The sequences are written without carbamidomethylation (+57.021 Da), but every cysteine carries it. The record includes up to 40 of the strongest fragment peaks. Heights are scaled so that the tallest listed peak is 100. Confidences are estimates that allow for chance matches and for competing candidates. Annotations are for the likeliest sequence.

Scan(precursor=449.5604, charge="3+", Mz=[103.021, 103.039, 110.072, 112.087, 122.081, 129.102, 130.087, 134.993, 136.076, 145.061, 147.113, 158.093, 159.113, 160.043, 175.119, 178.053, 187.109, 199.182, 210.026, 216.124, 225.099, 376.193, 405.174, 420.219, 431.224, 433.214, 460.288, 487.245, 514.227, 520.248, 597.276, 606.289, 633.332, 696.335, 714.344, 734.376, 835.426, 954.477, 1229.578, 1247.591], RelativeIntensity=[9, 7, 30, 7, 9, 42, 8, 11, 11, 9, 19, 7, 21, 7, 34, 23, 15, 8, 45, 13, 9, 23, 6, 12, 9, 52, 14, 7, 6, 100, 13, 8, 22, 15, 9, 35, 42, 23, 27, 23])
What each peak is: 175.119 y1+ +R, 376.193 y4+ +GGS, 433.214 y5+ +G, 520.248 y6+ +S, 633.332 y7+ +I, 734.376 y8+ +T, 835.426 y9+ +T, 1247.591 y13+, 187.109 b2+ +VS, 714.344 b7+, 158.093 y1-NH3+, 954.477 y10-H2O+, 1229.578 y13-H2O+, 696.335 b7-H2O+, 159.113 a2+, 145.061 internal SG, 225.099 internal SH, 110.072 imm H, 112.087 imm R-NH3
Rank 1: VSTSHTTISGGGSR
Match confidence: almost certain
Precursor mass error: +0.6 ppm
Intensity explained: 64%
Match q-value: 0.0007
Protein match: Keratin, type II cytoskeletal 1 (KRT1, P04264)
Position in protein: 505-518

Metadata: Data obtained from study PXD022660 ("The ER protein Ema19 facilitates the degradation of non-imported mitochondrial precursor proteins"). The study's record names Chlamydomonas reinhardtii and Saccharomyces cerevisiae. Sample conditions: material: cell lysate; medium: full medium with 2% glucose; extract: GFP-Trap co-immunoprecipitation, on-bead tryptic digest. Protease: trypsin. The data come from Q Exactive HF. Processing: isotope clusters collapsed and converted to charge 1; other peaks left as measured.